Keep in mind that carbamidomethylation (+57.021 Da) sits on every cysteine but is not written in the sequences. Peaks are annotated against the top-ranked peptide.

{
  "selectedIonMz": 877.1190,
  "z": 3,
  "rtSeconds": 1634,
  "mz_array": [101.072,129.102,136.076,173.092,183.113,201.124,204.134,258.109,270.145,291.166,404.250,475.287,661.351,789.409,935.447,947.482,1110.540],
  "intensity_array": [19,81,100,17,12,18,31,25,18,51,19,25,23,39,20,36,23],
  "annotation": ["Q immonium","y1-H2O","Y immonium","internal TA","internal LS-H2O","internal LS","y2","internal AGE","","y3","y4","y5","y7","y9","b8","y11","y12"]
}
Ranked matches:
1. LKEGTQYDLSVTALYASGAGEALSGK (90%)
Modified residues: none; Calculated monoisotopic mass: 2628.3283 Da; Explained intensity: 97%; Cleavages seen: 9 of 25; Protein match: Collagen alpha-1(XII) chain (Col12a1, Q60847); Protein positions: 873-898; Species: Mus musculus; Observed mass: 2628.335 Da

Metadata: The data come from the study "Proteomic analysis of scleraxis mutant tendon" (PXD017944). The origin of the sample is Mus musculus. Conditions of this sample: material: plantaris tendon; genotype: scleraxis mutant; treatment: mechanical overload; time: 14 days overload; extract: 4 M guanidine-HCl soluble fraction. Proteins were subjected to digestion with trypsin. Source instrument: Q Exactive.